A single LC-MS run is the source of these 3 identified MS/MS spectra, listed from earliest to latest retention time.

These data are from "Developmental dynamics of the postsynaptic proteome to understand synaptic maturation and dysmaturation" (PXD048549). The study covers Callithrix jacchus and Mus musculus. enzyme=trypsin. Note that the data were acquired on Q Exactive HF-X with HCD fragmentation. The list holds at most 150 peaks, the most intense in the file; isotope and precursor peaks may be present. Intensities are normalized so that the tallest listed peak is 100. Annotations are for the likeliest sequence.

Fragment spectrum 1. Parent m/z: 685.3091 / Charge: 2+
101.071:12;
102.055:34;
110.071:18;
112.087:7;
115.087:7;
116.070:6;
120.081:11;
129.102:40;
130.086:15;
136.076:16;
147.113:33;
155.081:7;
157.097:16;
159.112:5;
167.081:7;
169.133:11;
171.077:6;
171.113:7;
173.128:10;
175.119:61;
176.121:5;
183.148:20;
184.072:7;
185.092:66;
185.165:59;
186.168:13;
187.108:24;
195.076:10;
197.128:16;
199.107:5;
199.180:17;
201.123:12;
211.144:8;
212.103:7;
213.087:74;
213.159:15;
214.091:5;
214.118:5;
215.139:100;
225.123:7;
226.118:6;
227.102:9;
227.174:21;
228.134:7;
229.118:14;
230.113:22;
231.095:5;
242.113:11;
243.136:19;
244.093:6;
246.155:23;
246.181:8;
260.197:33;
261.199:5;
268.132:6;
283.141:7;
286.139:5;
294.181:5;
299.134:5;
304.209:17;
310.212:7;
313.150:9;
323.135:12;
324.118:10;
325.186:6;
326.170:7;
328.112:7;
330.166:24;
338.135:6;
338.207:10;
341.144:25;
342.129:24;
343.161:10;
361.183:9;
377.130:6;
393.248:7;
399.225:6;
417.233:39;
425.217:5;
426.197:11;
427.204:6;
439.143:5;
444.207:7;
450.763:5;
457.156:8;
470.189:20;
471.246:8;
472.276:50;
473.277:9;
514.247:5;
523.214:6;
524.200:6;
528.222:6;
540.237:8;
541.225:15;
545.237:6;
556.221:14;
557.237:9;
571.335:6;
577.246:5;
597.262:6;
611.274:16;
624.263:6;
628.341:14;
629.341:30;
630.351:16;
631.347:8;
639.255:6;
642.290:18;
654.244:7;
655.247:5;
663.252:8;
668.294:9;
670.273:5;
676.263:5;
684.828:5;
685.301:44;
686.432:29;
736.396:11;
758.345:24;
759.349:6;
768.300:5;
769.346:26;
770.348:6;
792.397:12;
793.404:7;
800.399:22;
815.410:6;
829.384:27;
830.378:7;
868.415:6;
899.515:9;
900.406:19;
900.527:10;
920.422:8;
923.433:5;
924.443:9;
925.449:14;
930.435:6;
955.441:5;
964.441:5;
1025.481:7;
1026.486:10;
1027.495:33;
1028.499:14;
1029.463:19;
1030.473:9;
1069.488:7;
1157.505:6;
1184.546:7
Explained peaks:
147.113,y1 +K
260.197,y2 +I
472.276,y4 +PD
815.410,y7 +DEV
930.435,y8 +D
1027.495,y9 +P
514.247,y9++
213.087,b2 +DP
342.129,b3 +E
129.102,y1-H2O
130.086,y1-NH3
195.076,b2-H2O
324.118,b3-H2O
185.092,a2
326.170,EVP internal
328.112,PDD internal
457.156,EPDD internal
556.221,PDDEV internal
102.055,Imm-E
214.091,b2 13C
261.199,y2 13C
473.277,y4 13C
1028.499,y9 13C
Match: DPEPDDEVPDIK as its M+1 isotope
Probability: 90%
Backbone bonds with an ion: 7 of 11
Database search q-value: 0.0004
Precursor neutral mass: 1368.604 Da (M+1 peak)

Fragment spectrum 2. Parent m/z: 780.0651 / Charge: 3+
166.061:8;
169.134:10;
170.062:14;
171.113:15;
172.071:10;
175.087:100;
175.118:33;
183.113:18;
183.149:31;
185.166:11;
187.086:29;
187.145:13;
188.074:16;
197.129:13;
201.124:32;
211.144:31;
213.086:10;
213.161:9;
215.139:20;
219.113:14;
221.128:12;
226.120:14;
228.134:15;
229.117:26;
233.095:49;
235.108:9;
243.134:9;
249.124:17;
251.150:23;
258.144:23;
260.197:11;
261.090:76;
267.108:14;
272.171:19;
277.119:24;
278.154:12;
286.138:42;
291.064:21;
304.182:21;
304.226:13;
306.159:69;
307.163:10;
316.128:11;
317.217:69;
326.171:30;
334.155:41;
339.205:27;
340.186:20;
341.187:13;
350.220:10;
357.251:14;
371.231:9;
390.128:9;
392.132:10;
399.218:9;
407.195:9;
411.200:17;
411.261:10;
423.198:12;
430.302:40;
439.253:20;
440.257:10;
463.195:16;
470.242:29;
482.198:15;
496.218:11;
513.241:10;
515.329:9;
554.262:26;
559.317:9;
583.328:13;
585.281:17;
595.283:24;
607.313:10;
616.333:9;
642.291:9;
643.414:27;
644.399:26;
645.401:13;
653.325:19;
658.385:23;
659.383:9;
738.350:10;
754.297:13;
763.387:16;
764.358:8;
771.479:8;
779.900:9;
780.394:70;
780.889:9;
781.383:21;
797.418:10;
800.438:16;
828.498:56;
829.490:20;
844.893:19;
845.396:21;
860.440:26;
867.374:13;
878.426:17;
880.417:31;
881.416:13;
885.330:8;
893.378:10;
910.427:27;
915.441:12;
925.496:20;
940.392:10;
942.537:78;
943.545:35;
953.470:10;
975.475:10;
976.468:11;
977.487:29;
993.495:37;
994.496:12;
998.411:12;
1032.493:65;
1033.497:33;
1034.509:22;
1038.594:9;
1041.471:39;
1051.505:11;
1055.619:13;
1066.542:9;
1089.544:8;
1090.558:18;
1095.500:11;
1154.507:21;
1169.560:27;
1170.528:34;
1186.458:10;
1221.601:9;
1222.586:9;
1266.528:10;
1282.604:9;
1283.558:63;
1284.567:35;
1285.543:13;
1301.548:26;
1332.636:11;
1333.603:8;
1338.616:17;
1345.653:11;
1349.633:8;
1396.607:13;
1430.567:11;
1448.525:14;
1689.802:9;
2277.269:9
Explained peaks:
260.197,y2 +LK
317.217,y3 +G
430.302,y4 +I
643.414,y6 +NV
771.479,y7 +Q
828.498,y8 +G
942.537,y9 +N
1055.619,y10 +I
286.138,b3 +N[Deamidated]GL
399.218,b4 +L
880.417,b8
993.495,b9 +I
1154.507,b10 +C[Carboxymethyl]
1283.558,b11 +E
642.291,b11++
925.496,y9-NH3
1038.594,y10-NH3
975.475,b9-H2O
976.468,b9-NH3
1266.528,b11-NH3
258.144,a3
371.231,a4
482.198,TEHN internal
881.416,b8 13C
943.545,y9 13C
994.496,b9 13C
1284.567,b11 13C
Match: N[Deamidated]GLLTEHNIC[Carboxymethyl]EINGQNVIGLK
Probability: 98%
Precursor mass error: +4.3 ppm
Backbone bonds with an ion: 13 of 20
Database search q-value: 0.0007
Precursor neutral mass: 2337.173 Da

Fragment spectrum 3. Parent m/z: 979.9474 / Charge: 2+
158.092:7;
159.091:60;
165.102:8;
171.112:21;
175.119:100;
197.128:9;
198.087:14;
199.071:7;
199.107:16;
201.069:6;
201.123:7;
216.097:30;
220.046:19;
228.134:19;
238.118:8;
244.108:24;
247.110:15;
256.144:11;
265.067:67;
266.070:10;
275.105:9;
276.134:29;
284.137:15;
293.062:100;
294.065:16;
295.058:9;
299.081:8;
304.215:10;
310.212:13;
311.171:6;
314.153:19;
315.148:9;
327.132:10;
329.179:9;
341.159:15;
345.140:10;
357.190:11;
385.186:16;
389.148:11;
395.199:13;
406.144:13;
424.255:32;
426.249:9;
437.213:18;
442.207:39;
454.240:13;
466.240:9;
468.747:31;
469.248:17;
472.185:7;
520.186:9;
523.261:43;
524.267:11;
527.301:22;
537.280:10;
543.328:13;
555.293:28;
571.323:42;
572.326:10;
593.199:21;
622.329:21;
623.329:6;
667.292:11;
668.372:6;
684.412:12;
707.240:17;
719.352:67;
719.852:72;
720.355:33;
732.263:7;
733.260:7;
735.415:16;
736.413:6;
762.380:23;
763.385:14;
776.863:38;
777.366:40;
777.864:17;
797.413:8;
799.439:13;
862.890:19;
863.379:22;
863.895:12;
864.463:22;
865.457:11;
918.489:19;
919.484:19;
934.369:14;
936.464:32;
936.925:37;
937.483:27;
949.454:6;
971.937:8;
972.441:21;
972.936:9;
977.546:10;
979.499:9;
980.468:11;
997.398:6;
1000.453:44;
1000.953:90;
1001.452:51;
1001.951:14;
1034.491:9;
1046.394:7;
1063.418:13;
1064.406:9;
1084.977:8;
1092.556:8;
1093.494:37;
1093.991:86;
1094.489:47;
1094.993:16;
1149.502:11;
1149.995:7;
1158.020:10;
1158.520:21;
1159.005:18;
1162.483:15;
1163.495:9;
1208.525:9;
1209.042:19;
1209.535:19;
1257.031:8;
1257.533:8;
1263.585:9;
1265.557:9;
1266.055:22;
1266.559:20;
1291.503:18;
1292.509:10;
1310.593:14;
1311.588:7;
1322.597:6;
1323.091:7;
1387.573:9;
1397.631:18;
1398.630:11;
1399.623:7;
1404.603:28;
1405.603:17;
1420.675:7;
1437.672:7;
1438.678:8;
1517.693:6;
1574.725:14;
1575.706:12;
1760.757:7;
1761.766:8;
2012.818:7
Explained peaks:
593.199,y4
707.240,y5 +N
934.369,y7 +NL
1063.418,y8 +E
1162.483,y9 +V
1291.503,y10 +E
1404.603,y11 +I
1517.693,y12 +I
1574.725,y13 +G
199.107,b2 +TP
385.186,b3 +W
442.207,b4 +G
555.293,b5 +I
668.372,b6 +I
797.413,b7 +E
1046.394,y8-NH3
1387.573,y11-NH3
537.280,b5-H2O
171.112,a2
357.190,a3
159.091,Imm-W
1163.495,y9 13C
1292.509,y10 13C
1405.603,y11 13C
Match: TPWGIIEVENLNHC[Carboxymethyl]EF
Probability: 99%
Precursor mass error: -4.0 ppm
Backbone bonds with an ion: 10 of 15
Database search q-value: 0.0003
Precursor neutral mass: 1957.880 Da